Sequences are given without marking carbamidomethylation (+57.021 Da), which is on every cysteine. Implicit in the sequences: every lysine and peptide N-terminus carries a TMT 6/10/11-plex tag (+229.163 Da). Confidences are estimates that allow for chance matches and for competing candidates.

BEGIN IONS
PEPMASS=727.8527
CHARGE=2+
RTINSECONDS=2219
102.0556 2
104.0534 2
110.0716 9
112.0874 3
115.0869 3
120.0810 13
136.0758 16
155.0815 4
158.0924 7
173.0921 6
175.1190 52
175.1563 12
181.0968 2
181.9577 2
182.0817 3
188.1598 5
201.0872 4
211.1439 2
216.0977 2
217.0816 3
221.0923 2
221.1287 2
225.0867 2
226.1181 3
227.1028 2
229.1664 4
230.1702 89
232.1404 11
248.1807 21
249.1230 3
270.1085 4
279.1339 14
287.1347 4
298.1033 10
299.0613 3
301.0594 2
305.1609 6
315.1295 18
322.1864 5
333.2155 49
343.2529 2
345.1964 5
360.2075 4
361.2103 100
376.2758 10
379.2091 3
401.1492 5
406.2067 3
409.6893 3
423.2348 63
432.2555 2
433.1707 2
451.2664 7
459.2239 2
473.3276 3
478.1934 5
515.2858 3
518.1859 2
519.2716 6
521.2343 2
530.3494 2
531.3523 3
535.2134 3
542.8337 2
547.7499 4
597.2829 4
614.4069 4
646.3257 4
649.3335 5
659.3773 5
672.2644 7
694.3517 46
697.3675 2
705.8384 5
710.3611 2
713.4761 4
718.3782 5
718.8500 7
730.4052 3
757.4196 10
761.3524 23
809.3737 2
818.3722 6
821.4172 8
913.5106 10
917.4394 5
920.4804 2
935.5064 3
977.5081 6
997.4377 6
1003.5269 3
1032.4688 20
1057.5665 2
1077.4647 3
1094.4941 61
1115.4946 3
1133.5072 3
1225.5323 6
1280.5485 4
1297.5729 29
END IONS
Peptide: MPGMDGVDTFR (99%)
PTMs: only the fixed ones; Explained intensity: 62%; From protein: Response regulator (DQK91_19325, A0A6P1ZF86); Position in protein: 60-70; Residues the ladder does not order: none
Peak annotations:
175.1190	y1 +R
322.1864	y2 +F
423.2348	y3 +T
694.3517	y6 +GVD
809.3737	y7 +D
997.4377	y9 +GM
1094.4941	y10 +P
547.7499	y10^2+
361.2103	b1 +M
515.2858	b3 +PG
646.3257	b4 +M
761.3524	b5 +D
818.3722	b6 +G
917.4394	b7 +V
1032.4688	b8 +D
1133.5072	b9 +T
158.0924	y1-17
305.1609	y2-17
406.2067	y3-17
521.2343	y4-17
1077.4647	y10-17
333.2155	a1
718.8500	p-18^2+
155.0815	int. PG
217.0816	int. DT
221.1287	int. TF-28
249.1230	int. TF
401.1492	int. PGMD
104.0534	Imm-M
112.0874	Imm-R-17
120.0810	Imm-F
230.1702	intact tag

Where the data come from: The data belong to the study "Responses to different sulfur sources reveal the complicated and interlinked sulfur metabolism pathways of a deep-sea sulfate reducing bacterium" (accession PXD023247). The material is from Oceanidesulfovibrio marinus. Recorded for this sample: run type: fraction series; strain: CS1; material: cells. The proteins were cleaved with trypsin. Instrument and fragmentation method: Q Exactive Plus, HCD.